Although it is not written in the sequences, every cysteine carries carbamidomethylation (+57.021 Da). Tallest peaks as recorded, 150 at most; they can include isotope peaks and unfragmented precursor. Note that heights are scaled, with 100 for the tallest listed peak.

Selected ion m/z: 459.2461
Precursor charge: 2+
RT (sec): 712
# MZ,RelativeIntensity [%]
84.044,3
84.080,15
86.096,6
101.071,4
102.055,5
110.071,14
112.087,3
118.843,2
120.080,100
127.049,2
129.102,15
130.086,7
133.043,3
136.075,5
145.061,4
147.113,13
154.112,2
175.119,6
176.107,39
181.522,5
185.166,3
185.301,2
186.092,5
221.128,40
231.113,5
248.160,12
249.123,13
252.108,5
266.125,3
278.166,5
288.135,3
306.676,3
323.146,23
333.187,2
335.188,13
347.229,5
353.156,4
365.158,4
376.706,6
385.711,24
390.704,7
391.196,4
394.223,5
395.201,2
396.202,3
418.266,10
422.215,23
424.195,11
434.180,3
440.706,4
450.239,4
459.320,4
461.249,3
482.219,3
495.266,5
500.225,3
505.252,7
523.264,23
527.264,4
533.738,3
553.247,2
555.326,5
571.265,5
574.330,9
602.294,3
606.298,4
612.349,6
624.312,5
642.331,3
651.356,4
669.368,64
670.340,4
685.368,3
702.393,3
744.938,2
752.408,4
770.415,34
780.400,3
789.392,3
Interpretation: FTGGHAVTK (prob. 0.99)
Precursor mass error: +1.1 ppm; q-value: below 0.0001; Organism: Toxoplasma gondii; Residues whose order the peaks leave open: none
Labelled peaks: 84.080 (imm(K-NH3)), 110.071 (imm(H)), 120.080 (imm(F)), 129.102 (y1-H2O), 130.086 (y1-NH3), 147.113 (y1), 221.128 (a2), 231.113 (b2-H2O), 248.160 (y2), 249.123 (b2), 252.108 (int. GGH), 266.125 (int. GHA), 278.166 (y5 2+), 288.135 (b3-H2O), 306.676 (y6 2+), 323.146 (int. GGHA), 335.188 (y7 2+), 347.229 (y3), 353.156 (int. TGGH), 376.706 (y8-H2O 2+), 385.711 (y8 2+), 418.266 (y4), 450.239 (prec-H2O 2+), 482.219 (b5-H2O), 500.225 (b5), 553.247 (b6-H2O), 555.326 (y5), 571.265 (b6), 612.349 (y6), 651.356 (y7-H2O), 669.368 (y7), 752.408 (y8-H2O), 770.415 (y8)

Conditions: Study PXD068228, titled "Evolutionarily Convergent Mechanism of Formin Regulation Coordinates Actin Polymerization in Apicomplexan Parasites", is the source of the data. Species sampled: Toxoplasma gondii ME49. Sample details: strain: ME49; extract: in-gel tryptic digest. The enzyme used for digestion was trypsin. The measurements were made on Orbitrap Eclipse.